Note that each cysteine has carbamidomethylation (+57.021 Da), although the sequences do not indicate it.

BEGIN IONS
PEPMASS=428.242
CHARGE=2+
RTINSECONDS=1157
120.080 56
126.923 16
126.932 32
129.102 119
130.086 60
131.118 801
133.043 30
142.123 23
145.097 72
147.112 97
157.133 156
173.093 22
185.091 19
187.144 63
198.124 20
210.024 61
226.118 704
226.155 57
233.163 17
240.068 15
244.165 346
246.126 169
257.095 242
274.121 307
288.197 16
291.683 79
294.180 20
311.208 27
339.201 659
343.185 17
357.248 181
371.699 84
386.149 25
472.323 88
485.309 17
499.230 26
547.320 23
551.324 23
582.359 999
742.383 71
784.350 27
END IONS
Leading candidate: LCPQIPK, probability 99%
Chemical formula: C38H66N10O10S | Monoisotopic mass: 854.4684 Da | Share of listed intensity explained: 69% | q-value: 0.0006
Fragment matches: 147.112 (y1), 244.165 (y2), 357.248 (y3), 485.309 (y4), 582.359 (y5), 291.683 (y5++), 742.383 (y6), 371.699 (y6++), 274.121 (b2), 499.230 (b4), 129.102 (y1-H2O), 130.086 (y1-NH3), 226.155 (y2-H2O), 246.126 (a2), 198.124 (internal PQ-CO), 226.118 (internal PQ), 339.201 (internal PQI), 386.149 (internal CPQ), 133.043 (imm C(cam))

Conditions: The enzyme used for digestion was trypsin. Fragmented by HCD.